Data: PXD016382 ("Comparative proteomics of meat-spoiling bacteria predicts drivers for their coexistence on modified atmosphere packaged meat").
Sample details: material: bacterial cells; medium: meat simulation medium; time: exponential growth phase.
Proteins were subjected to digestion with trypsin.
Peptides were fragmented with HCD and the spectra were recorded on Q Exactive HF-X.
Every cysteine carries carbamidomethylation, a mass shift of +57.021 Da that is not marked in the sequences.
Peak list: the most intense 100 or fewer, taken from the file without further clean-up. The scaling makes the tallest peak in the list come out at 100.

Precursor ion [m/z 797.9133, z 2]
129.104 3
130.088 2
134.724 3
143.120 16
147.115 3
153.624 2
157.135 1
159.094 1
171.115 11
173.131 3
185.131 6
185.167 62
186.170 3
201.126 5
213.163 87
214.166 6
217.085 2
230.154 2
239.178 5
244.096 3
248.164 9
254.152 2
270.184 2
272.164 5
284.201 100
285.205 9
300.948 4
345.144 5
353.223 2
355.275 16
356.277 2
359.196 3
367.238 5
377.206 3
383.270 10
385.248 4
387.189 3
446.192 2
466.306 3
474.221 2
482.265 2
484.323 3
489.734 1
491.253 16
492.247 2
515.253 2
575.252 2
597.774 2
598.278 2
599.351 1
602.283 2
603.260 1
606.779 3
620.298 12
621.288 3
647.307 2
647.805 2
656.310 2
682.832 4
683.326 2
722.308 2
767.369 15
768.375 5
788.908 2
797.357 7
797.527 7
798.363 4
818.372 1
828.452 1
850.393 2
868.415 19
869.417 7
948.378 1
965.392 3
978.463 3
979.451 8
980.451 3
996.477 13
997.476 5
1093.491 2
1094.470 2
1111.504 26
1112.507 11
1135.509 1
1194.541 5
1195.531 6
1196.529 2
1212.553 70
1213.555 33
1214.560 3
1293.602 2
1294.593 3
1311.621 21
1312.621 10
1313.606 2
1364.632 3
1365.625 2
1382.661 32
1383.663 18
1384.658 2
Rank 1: VLAVTDQTFENETK
Match probability: 0.99
Modifications: none; Elemental formula: C69H111N17O26; Theoretical neutral mass: 1593.7886 Da; Share of listed intensity explained: 91%; Cleavages seen: 12 of 13; Source protein: Thioredoxin (trxA, A0A2R8A1R7); Neutral mass: 1593.812 Da; Order not shown by the fragments: V1-L2
Peak identities: 129.10: y1-18, 130.09: y1-17, 143.12: AV-28 internal, 147.12: y1, 157.14: LA-28 internal, 171.12: AV internal, 173.13: VT-28 internal, 185.13: LA internal, 185.17: a2, 186.17: a2 isotope, 201.13: VT internal, 213.16: b2, 214.17: b2 isotope, 217.09: TD internal, 230.15: y2-18, 244.10: DQ internal, 248.16: y2, 254.15: AVT-18 internal, 272.16: AVT internal, 284.20: b3, 285.21: b3 isotope, 345.14: TDQ internal, 355.28: a4, 356.28: a4 isotope, 359.20: y3-18, 377.21: y3, 383.27: b4, 385.25: LAVT internal, 446.19: TDQT internal, 466.31: b5-18, 474.22: y4-17, 484.32: b5, 489.73: y8-18^2+, 491.25: y4, 597.77: y10-18^2+, 598.28: y10-18^2+ isotope, 599.35: b6, 602.28: y5-18, 606.78: y10^2+, 620.30: y5, 647.31: y11-18^2+, 647.81: y11-17^2+, 656.31: y11^2+, 682.83: y12-18^2+, 767.37: y6, 768.38: y6 isotope, 788.91: prec-18^2+, 828.45: b8, 868.42: y7, 869.42: y7 isotope, 978.46: y8-18, 979.45: y8-17, 980.45: y8-17 isotope, 996.48: y8, 997.48: y8 isotope, 1093.49: y9-18, 1094.47: y9-17, 1111.50: y9, 1112.51: y9 isotope, 1194.54: y10-18, 1195.53: y10-17, 1196.53: y10-17 isotope, 1212.55: y10, 1213.56: y10 isotope, 1214.56: y10 2nd isotope, 1293.60: y11-18, 1294.59: y11-17, 1311.62: y11, 1312.62: y11 isotope, 1382.66: y12, 1383.66: y12 isotope, 1384.66: y12 2nd isotope